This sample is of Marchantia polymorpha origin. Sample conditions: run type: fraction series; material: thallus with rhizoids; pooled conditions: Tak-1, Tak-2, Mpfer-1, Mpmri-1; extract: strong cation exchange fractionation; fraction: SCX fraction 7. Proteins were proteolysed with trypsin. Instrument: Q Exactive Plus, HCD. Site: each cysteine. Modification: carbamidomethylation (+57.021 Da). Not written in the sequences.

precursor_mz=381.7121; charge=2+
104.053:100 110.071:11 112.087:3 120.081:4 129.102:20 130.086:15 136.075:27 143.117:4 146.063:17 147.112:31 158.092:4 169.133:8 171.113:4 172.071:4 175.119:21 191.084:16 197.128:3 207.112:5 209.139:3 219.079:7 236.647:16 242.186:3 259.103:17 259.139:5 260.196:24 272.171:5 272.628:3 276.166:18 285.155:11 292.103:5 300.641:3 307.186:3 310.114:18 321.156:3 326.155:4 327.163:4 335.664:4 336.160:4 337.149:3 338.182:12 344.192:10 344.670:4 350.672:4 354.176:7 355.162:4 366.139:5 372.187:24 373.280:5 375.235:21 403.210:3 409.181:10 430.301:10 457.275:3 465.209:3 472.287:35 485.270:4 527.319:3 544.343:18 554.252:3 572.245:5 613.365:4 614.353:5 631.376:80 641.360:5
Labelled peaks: 147.112 (y1); 260.196 (y2); 373.280 (y3); 430.301 (y4); 544.343 (y5); 631.376 (y6); 219.079 (b2); 129.102 (y1-H2O); 130.086 (y1-NH3); 242.186 (y2-H2O); 527.319 (y5-NH3); 613.365 (y6-H2O); 614.353 (y6-NH3); 307.186 (y6-H2O²⁺); 191.084 (a2); 143.117 (internal GL-CO); 171.113 (internal GL); 172.071 (internal NG); 259.103 (internal SNG); 285.155 (internal NGL); 372.187 (internal SNGL); 104.053 (immonium M)
Best hit: MSNGLIK
Estimated confidence: very strong, 99%
Modifications: none | Theoretical neutral mass: 761.4106 Da | Bonds covered: 6 of 6 | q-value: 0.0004 | Neutral mass: 761.410 Da